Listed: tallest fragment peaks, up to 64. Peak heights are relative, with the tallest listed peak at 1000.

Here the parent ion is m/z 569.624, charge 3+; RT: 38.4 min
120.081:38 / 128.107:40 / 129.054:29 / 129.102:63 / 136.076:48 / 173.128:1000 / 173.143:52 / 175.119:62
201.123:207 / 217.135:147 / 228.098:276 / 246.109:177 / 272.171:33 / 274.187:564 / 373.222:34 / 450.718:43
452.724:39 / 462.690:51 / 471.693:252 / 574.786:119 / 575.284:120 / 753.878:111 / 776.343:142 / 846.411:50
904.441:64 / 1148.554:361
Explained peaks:
imm(F): 120.081
a2+: 173.128
y1+: 175.119
b2+: 201.123
int. SSA-H2O: 228.098
int. SSA: 246.109
y2+: 274.187
int. PFK: 373.222
y7++: 452.724
y9++: 574.786
y9++ M+1: 575.284
y13++: 753.878
y6+: 776.343
y7+: 904.441
y9+: 1148.554
Top candidate: SLSSALPFKEEEDVR
Probability: 0.90
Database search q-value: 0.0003
Source protein: Protein STU2 (STU2, P46675)
Protein positions: 787-801
Taxon: Saccharomyces cerevisiae
Precursor neutral mass: 1705.850 Da
Stretches of unproven order: S1-L2, S3-L6, P7-F8, E10-D13

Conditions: The sample under study is from Saccharomyces cerevisiae. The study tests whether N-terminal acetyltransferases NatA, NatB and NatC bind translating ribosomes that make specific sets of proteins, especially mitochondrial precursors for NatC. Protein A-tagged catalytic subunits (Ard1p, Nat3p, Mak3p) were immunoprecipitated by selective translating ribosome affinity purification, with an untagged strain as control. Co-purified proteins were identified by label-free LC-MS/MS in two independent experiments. Sample conditions: strain: BY4741; material: cells; genotype: MAK3-protein A tagged; treatment: bait Mak3p (NatC); extract: IgG affinity purification of translating ribosomes (sel-TRAP). The digest was prepared with trypsin. Fragmentation by HCD; spectra measured on Q Exactive.